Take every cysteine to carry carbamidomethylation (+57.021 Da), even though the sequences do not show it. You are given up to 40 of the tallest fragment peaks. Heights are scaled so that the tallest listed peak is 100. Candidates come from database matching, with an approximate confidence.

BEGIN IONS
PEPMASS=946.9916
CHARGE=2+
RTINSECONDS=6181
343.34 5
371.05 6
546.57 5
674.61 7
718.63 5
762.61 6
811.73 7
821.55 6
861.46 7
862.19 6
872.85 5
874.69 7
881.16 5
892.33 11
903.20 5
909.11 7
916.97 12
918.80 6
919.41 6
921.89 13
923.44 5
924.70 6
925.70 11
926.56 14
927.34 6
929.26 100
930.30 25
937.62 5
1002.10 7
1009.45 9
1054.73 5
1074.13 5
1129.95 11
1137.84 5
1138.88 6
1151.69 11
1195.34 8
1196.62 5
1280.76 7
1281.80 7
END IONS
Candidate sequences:
  [Carbamyl]-EVVLEEGTTAFKNWVK (confidence 85%)
PTMs: carbamylation on the N-terminus | Molecular formula: C86H133N21O27 | Monoisotopic mass: 1891.9680 Da | Intensity explained: 16% | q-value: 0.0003 | Measured neutral mass: 1891.969 Da | Order not shown by the fragments: E1-V2, L4-E5, G7-T9, F11-K12, N13-K16
Annotated peaks:
y10 1151.69
y7 892.33
y14++ 811.73
y11 1280.76
b3 371.05
y6 821.55
y4 546.57
a3 343.34
b10-H2O 1054.73

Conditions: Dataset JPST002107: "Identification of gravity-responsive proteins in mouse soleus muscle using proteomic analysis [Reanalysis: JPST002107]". Biological source: Mus musculus. Conditions of this sample: strain: C57BL/6J; material: soleus muscle; treatment: hypergravity. Cleaved with trypsin. MS/MS acquired on LTQ Orbitrap Elite. Fragment m/z values are accurate only to about 0.5.